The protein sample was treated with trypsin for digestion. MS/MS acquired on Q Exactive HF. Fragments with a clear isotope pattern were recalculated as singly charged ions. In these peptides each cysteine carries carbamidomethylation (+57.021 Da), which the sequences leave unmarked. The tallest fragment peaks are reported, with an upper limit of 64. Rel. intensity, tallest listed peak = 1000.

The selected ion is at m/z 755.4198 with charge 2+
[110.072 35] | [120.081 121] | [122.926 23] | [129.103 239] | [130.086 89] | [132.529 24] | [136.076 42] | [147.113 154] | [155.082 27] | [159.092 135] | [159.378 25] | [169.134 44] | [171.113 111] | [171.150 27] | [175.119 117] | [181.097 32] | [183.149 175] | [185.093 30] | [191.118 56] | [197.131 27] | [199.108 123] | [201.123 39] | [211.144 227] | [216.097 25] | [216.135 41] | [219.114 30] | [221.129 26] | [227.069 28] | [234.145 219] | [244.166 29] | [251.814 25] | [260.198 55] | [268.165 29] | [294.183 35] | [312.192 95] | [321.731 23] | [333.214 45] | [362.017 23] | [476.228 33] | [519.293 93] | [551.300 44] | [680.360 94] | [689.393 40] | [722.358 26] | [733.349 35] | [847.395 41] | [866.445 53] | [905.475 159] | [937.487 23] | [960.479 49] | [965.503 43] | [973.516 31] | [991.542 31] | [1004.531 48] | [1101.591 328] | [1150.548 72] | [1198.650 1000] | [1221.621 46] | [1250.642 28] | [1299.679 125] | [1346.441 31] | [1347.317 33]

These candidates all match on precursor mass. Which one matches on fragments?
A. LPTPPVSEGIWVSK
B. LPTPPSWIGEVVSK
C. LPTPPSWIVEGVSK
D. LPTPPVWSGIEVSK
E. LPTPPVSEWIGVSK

A: LPTPPVSEGIWVSK.

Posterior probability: 99%
Marked peaks: {"y1-H2O": 129.10, "y1-NH3": 130.09, "y1": 147.11, "immonium W": 159.09, "internal GI": 171.11, "internal PT-H2O": 181.10, "a2": 183.15, "internal PT": 199.11, "b2": 211.14, "y2-H2O": 216.14, "y2": 234.15, "b3-H2O": 294.18, "b3": 312.19, "y3": 333.21, "y4": 519.29, "y10 2+": 551.30, "y6": 689.39, "y8": 905.48, "b10": 991.54, "y9": 1004.53, "y10": 1101.59, "y11": 1198.65, "y12": 1299.68}